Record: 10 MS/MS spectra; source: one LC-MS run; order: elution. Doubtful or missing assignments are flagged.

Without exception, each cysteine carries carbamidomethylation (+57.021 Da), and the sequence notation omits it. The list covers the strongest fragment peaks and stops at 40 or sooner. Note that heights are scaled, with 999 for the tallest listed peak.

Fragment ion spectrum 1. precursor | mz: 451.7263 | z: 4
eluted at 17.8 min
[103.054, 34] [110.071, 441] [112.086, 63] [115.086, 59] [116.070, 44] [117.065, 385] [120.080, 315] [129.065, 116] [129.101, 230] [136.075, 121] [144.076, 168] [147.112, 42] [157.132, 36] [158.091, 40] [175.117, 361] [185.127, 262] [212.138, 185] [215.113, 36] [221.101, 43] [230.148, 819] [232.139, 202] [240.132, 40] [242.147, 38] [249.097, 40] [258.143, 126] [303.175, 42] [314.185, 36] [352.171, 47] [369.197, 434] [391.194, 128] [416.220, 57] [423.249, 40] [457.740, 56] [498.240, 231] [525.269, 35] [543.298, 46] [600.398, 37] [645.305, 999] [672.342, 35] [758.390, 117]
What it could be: {"QSRDVTARVMEMPAGR": "90%"}
Modified residues: none
Theoretical neutral mass: 1802.8880 Da
From protein: Integral membrane protein (SCO7316, Q9K4J8)
Observed mass: 1802.876 Da
Residues whose order the peaks leave open: Q1-R8, V9-P13
Fragment ions: {"y1": 175.117, "y2": 232.139, "y3": 303.175, "b8 2+": 457.740, "y1-NH3": 158.091, "y2-NH3": 215.113, "imm(R-NH3)": 112.086}

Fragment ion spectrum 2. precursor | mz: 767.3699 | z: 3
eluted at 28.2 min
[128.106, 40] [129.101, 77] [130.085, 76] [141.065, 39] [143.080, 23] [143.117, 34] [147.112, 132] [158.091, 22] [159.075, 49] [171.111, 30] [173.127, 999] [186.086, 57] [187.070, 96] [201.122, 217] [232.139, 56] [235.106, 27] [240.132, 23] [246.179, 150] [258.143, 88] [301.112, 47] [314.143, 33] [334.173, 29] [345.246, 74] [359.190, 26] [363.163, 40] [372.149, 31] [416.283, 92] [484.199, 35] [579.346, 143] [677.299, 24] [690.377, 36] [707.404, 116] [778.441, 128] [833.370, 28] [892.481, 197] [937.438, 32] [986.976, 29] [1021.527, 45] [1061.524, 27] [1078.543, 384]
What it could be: {"AAGQVVEAGREQQVAEGCLDGR": "60%"}
Observed mass: 2299.088 Da
Fragment ions: {"y2": 232.139, "y6": 677.299, "y17 2+": 937.438, "y18 2+": 986.976, "b2": 143.080, "y1-NH3": 158.091}

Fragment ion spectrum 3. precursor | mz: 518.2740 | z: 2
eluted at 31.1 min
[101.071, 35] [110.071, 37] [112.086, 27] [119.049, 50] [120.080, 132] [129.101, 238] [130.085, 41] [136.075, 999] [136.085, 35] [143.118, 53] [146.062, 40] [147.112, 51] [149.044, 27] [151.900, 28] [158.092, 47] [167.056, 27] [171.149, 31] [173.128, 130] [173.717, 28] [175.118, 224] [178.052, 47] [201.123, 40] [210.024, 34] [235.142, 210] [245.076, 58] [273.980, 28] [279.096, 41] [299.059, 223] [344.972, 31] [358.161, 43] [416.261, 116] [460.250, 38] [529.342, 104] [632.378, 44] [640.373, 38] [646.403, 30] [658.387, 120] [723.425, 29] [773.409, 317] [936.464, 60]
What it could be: {"VYDEIAAVR": "99%"}
Modified residues: none
Theoretical neutral mass: 1034.5397 Da
From protein: Deoxyribose-phosphate aldolase (SCO4914, Q9AD83)
Observed mass: 1034.533 Da
Residues whose order the peaks leave open: A6-V8
Fragment ions: {"y1": 175.118, "y4": 416.261, "y5": 529.342, "y6": 658.387, "y7": 773.409, "y8": 936.464, "y1-NH3": 158.092, "y6-H2O": 640.373, "a2": 235.142, "int(DE)": 245.076, "int(YD)": 279.096, "int(DEI)": 358.161, "imm(R-NH3)": 112.086, "imm(Y)": 136.075}

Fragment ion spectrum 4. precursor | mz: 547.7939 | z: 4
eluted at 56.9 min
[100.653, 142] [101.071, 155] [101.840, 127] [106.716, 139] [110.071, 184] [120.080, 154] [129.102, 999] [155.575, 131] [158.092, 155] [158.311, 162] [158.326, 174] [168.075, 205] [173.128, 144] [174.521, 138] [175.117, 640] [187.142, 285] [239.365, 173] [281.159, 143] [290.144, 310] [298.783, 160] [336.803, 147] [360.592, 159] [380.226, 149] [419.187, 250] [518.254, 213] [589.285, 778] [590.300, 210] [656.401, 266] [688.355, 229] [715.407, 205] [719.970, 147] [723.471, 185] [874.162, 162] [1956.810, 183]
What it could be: {"QGLVVSDKMDKTVVVAVEDR": "90%"}
Modified residues: none
Theoretical neutral mass: 2187.1569 Da
From protein: Small ribosomal subunit protein uS17 (rpsQ, Q9L0D1)
Observed mass: 2187.146 Da
Residues whose order the peaks leave open: Q1-V14
Fragment ions: {"y1": 175.117, "y2": 290.144, "y3": 419.187, "y4": 518.254, "y5": 589.285, "y6": 688.355, "b2-H2O": 168.075, "b3-H2O": 281.159, "b4-H2O": 380.226, "a1": 101.071, "a2": 158.092}

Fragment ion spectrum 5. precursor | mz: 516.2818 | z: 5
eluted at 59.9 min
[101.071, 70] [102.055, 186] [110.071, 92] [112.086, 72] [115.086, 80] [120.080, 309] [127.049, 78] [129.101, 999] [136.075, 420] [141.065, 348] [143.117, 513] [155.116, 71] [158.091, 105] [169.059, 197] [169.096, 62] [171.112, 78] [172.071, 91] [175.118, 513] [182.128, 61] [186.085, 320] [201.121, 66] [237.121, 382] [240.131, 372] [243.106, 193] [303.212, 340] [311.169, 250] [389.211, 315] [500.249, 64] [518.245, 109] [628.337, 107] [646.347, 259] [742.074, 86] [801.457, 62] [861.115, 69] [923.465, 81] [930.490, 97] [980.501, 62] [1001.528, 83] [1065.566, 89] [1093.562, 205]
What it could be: {"ANGITYNRFIQGLKAANVEVDRK": "90%"}
Modified residues: none
Theoretical neutral mass: 2576.3823 Da
From protein: Large ribosomal subunit protein bL20 (rplT, O88058)
Observed mass: 2576.373 Da
Residues whose order the peaks leave open: A1-N2, I4-K14, A16-V18, E19-D21, R22-K23
Fragment ions: {"y2": 303.212, "y5": 646.347, "y8": 930.490, "y9": 1001.528, "b2": 186.085, "b3": 243.106, "y1-H2O": 129.101, "y5-H2O": 628.337, "b2-NH3": 169.059, "a2": 158.091, "imm(Q)": 101.071, "imm(E)": 102.055, "imm(R-NH3)": 112.086, "imm(F)": 120.080, "imm(Y)": 136.075}

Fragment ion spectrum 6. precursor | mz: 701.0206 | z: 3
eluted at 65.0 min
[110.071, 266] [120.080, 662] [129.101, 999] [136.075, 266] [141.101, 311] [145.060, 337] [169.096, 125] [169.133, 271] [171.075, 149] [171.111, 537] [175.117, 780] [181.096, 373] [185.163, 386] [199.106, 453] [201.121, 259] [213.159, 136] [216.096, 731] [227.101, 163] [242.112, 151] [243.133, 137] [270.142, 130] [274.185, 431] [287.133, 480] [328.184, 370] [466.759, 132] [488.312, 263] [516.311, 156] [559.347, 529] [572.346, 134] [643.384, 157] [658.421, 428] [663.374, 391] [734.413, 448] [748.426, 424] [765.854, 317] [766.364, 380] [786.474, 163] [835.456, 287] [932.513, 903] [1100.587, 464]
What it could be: {"SGAAVGEPTGSSPAPTAFLEVR": "90%"}
Modified residues: none
Theoretical neutral mass: 2100.0487 Da
From protein: Oligopeptide ABC transporter ATP-binding protein (SCO5479, O86574)
Observed mass: 2100.040 Da
Residues whose order the peaks leave open: S1-G2, V5-A14, L19-E20
Fragment ions: {"y1": 175.117, "y2": 274.185, "y4": 516.311, "y5": 663.374, "y6": 734.413, "y7": 835.456, "y8": 932.513, "y8 2+": 466.759, "b2": 145.060, "b3": 216.096, "b4": 287.133, "int(APT)": 270.142, "imm(F)": 120.080}

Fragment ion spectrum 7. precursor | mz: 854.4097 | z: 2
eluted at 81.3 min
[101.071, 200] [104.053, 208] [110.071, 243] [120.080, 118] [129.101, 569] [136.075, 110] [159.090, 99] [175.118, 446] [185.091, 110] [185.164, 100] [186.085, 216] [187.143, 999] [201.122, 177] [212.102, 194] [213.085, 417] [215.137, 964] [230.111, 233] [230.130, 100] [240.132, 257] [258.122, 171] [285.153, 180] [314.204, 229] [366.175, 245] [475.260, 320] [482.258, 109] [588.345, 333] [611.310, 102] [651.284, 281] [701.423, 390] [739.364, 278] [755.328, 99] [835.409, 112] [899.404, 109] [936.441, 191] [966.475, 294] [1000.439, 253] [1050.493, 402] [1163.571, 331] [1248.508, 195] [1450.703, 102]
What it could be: {"WAMGVLNTALGGGMSSR": "90%"}
Modified residues: none
Theoretical neutral mass: 1706.8232 Da
From protein: Uncharacterized zinc protease SCO5738 (SCO5738, O86835)
Observed mass: 1706.805 Da
Residues whose order the peaks leave open: W1-A2, M3-V5, A9-L10, G11-S16
Fragment ions: {"y1": 175.118, "y7": 651.284, "y9": 835.409, "y10": 936.441, "y11": 1050.493, "y12": 1163.571, "y15": 1450.703, "b2": 258.122, "a2": 230.130, "int(LGGG)": 285.153, "imm(M)": 104.053, "imm(W)": 159.090}

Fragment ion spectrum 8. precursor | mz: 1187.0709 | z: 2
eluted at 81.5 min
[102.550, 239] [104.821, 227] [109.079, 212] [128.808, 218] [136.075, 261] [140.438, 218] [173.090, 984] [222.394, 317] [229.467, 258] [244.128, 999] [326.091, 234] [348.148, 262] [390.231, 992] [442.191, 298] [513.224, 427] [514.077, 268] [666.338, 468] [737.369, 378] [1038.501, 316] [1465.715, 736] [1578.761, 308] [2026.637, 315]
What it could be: {"TAAASEYTLGQEITAEAFESGVK": "90%"}
Modified residues: none
Theoretical neutral mass: 2372.1384 Da
From protein: Large ribosomal subunit protein uL3 (rplC, Q9L0E0)
Observed mass: 2372.127 Da
Residues whose order the peaks leave open: T1-A2, A4-T8, G10-I13, T14-E16, F18-E19, S20-K23
Fragment ions: {"y4": 390.231, "y6": 666.338, "y7": 737.369, "y10": 1038.501, "y14": 1465.715, "y15": 1578.761, "b2": 173.090, "b3": 244.128, "b6-H2O": 513.224, "imm(Y)": 136.075}

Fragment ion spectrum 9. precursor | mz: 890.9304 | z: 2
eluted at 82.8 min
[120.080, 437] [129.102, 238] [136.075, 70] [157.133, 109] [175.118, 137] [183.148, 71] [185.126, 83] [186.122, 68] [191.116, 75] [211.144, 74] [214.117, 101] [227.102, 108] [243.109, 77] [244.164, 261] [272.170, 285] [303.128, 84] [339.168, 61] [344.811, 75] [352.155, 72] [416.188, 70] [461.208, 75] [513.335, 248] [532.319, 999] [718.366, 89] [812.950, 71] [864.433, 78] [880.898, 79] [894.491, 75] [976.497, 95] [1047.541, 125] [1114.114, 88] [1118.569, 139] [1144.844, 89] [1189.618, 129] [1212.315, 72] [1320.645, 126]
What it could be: {"FAGNAMAAAVETDPLFR": "90%"}
Modified residues: none
Theoretical neutral mass: 1779.8614 Da
From protein: RNA-binding protein (SCO2137, Q9X7Z6)
Observed mass: 1779.846 Da
Residues whose order the peaks leave open: F1-A5, V10-D13, P14-F16
Fragment ions: {"y1": 175.118, "y4": 532.319, "y8": 976.497, "y9": 1047.541, "y10": 1118.569, "y11": 1189.618, "y12": 1320.645, "b5": 461.208, "a2": 191.116, "int(AAA)": 214.117, "imm(F)": 120.080}

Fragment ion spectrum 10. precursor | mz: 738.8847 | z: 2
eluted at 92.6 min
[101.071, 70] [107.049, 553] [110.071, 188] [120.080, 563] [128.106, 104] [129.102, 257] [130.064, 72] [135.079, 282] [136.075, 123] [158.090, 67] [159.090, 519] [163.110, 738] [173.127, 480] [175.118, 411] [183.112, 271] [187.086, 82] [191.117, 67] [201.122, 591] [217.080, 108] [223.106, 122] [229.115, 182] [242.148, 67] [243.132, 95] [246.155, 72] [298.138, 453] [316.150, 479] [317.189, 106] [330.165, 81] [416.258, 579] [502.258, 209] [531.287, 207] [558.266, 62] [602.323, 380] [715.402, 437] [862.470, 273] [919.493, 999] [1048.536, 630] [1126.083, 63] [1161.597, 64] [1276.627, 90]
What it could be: {"VTDLEGFLADVAAR": "99%"}
Modified residues: none
Theoretical neutral mass: 1475.7620 Da
From protein: Fructose-specific permease (SCO3196, Q9KYU9)
Observed mass: 1475.755 Da
Residues whose order the peaks leave open: V1-T2
Fragment ions: {"y1": 175.118, "y2": 246.155, "y3": 317.189, "y4": 416.258, "y5": 531.287, "y6": 602.323, "y7": 715.402, "y8": 862.470, "y9": 919.493, "y10": 1048.536, "b2": 201.122, "b3": 316.150, "b5": 558.266, "y1-NH3": 158.090, "b2-H2O": 183.112, "b3-H2O": 298.138, "a2": 173.127, "int(TD)": 217.080, "int(DL)": 229.115, "int(VAA)": 242.148, "int(LE)": 243.132, "int(TDL)": 330.165, "imm(F)": 120.080}

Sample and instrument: Derived from Streptomyces coelicolor A3(2). Experimental condition: strain: A3(2); material: 70S ribosome fraction; genotype: wild type; treatment: untreated. Proteins were cut into peptides with trypsin. Run on Q Exactive, fragmented with HCD.